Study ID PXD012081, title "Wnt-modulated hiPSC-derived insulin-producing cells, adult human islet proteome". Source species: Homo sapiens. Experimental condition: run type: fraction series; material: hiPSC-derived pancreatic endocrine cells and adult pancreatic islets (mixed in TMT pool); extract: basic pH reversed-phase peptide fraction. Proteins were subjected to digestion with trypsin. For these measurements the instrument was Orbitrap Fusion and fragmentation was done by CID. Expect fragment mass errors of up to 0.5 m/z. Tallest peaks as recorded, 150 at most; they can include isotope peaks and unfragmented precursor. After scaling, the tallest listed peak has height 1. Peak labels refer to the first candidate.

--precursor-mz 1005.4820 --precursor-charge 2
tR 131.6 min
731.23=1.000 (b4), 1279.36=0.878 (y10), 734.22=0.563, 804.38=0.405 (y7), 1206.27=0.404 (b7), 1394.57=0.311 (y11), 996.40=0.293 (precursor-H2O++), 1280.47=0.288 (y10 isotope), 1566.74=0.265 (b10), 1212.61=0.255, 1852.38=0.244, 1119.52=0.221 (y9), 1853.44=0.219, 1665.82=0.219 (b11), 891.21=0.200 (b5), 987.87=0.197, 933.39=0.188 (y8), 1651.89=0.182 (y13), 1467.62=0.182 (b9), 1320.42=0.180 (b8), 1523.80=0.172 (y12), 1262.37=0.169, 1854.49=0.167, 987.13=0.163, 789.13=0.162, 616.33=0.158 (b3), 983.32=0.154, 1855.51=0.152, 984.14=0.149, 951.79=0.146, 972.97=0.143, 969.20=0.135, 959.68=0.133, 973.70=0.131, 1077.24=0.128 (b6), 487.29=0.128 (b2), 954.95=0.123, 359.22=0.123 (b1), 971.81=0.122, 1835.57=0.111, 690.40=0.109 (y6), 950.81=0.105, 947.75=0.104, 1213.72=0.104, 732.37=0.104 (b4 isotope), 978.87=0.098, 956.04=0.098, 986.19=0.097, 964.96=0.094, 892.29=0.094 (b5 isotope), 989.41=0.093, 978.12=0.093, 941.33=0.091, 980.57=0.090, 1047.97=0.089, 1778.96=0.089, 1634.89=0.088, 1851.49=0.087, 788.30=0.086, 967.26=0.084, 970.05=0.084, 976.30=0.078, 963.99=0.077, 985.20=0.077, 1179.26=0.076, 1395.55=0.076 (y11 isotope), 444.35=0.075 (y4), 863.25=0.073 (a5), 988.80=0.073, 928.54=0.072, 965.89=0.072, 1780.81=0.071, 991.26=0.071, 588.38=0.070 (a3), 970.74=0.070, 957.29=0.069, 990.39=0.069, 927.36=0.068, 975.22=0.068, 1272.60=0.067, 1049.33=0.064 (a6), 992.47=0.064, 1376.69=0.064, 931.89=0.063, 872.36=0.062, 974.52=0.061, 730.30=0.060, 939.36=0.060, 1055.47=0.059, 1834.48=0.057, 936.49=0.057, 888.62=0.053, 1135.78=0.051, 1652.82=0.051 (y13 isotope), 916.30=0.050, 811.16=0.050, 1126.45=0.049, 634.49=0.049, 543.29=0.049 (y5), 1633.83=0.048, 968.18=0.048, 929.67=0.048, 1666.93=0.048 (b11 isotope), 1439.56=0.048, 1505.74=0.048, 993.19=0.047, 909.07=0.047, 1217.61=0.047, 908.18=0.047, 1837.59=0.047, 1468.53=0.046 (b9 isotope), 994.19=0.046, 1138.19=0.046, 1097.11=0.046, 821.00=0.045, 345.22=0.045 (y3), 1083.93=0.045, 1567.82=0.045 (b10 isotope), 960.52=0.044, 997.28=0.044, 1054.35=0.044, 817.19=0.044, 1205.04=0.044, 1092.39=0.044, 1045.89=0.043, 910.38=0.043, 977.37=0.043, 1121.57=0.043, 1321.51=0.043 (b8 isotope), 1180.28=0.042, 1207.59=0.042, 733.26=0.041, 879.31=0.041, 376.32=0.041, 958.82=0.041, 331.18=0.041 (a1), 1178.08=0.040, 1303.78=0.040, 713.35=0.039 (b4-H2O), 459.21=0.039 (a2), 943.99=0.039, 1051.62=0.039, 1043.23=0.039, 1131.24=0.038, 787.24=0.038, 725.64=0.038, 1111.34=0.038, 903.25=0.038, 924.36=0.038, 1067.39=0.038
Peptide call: [TMT6plex]-EQEDC[Carbamidomethyl]WENFVVLGR
Posterior probability: 0.99
Formula: C85[13C]4H133N22[15N]O28S | Mass error: -1.1 ppm | Bonds covered: 11 of 13 | Protein: Zinc finger CCHC domain-containing protein 3 (ZCCHC3, Q9NUD5) | Stretches of unproven order: L12-R14